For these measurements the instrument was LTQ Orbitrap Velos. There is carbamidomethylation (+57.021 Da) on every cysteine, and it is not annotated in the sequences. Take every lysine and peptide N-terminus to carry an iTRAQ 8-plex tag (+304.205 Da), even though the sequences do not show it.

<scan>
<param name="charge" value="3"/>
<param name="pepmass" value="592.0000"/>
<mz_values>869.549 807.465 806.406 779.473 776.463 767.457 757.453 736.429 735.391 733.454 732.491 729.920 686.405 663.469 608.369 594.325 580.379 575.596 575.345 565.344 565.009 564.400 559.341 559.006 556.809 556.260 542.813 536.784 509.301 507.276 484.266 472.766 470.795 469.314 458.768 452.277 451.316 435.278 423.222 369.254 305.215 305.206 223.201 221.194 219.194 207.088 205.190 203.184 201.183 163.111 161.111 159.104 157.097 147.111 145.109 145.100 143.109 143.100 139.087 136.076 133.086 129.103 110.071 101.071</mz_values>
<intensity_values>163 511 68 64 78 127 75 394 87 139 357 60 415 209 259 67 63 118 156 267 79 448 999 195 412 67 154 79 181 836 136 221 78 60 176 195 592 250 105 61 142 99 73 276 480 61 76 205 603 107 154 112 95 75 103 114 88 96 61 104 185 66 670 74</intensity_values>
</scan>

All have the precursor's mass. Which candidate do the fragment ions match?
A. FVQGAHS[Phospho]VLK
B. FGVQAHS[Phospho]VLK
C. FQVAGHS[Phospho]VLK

The answer is FGVQAHS[Phospho]VLK, option B.

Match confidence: high
Fragment annotation: 559.34 is p-H3PO4+++, 507.28 is b7-H3PO4++, 110.07 is immonium H, 451.32 is y1, 807.47 is b5, 564.40 is y2, 556.81 is b8-H3PO4++, 736.43 is b4, 732.49 is y4-H3PO4, 608.37 is b3, 435.28 is y5-H3PO4++, 472.77 is b6++, 663.47 is y3, 452.28 is b1, 509.30 is b2, 869.55 is y5-H3PO4, 305.22 is cleaved tag, 484.27 is y5++, 157.10 is int. GV, 470.80 is y6-H3PO4++, 101.07 is immonium Q, 556.26 is b7++, 129.10 is int. GV-CO, 779.47 is a5, 580.38 is a3